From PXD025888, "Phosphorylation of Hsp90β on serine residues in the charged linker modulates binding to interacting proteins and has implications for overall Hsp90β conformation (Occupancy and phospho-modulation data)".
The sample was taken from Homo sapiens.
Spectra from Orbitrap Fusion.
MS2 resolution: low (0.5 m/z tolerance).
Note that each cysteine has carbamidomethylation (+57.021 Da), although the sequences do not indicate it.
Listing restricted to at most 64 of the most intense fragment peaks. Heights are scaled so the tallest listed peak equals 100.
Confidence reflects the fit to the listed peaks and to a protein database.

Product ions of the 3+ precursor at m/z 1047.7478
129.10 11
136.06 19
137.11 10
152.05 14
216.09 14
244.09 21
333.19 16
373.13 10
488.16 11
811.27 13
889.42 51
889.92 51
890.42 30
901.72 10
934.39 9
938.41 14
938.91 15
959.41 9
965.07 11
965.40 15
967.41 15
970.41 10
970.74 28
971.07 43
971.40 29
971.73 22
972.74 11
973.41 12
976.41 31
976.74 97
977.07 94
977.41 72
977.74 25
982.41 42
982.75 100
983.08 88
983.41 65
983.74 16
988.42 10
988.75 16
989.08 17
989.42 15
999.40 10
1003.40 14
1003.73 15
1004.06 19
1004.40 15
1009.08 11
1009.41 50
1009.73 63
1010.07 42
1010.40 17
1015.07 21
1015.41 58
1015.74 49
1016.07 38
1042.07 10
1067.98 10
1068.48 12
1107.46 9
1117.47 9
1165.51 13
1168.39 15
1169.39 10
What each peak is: no ion series assigned
Peptide: not identified
Observed mass: 3140.222 Da